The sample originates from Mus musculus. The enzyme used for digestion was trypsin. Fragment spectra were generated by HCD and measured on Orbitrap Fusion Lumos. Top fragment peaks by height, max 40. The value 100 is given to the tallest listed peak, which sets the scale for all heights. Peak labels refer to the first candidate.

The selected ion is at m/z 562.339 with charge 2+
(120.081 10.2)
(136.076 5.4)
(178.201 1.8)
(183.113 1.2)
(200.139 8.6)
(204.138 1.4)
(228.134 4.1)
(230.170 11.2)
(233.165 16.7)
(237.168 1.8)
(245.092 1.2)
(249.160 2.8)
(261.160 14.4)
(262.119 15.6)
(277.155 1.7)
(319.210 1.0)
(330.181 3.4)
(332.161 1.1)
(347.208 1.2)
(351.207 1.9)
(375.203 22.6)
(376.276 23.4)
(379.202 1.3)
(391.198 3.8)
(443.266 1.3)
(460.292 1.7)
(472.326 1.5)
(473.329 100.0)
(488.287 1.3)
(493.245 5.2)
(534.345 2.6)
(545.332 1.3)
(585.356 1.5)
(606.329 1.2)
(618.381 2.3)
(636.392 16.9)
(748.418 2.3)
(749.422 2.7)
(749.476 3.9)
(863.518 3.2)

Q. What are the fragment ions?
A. [(376.276, "y1+"), (473.329, "y2+"), (636.392, "y3+"), (749.476, "y4+"), (863.518, "y5+"), (261.160, "b2+"), (375.203, "b3+"), (488.287, "b4+"), (618.381, "y3-H2O+"), (233.165, "a2+"), (347.208, "a3+"), (460.292, "a4+"), (200.139, "int(NL-CO)"), (228.134, "int(NL)"), (249.160, "int(LY-CO)"), (262.119, "int(FN)"), (277.155, "int(LY)"), (391.198, "int(NLY)"), (120.081, "imm(F)"), (136.076, "imm(Y)"), (230.170, "whole tag")]

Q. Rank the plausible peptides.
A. {"IFNLYPK[+229.1629]": "secure"}